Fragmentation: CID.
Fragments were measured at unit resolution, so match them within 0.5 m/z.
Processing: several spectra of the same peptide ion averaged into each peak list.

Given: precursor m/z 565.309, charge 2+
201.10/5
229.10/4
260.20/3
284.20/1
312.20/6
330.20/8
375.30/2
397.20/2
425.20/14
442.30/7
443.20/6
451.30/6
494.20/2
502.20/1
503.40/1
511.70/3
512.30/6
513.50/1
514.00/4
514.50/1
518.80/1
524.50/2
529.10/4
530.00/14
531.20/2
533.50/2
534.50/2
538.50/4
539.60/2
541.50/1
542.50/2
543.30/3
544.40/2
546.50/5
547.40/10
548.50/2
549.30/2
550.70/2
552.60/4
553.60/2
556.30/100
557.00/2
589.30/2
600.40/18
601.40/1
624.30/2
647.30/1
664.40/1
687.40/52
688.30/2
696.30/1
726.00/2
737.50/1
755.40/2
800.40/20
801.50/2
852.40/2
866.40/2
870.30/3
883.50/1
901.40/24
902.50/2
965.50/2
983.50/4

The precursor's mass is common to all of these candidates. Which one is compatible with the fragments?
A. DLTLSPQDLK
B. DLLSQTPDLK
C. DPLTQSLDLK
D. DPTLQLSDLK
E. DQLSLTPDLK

Choice A (DLTLSPQDLK). Looking at matched b and y ions, we get 15 for A, 9 for B, 5 for C, 5 for D and 6 for E.

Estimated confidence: 0.99
Peak assignments: 260.20 y2, 600.40 y5, 687.40 y6, 800.40 y7, 901.40 y8, 451.30 y8++, 229.10 b2, 330.20 b3, 443.20 b4, 870.30 b8, 983.50 b9, 312.20 b3-H2O, 425.20 b4-H2O, 512.30 b5-H2O, 852.40 b8-H2O, 965.50 b9-H2O, 201.10 a2, 556.30 p-H2O++, 601.40 y5 M+1, 688.30 y6 M+1, 801.50 y7 M+1, 902.50 y8 M+1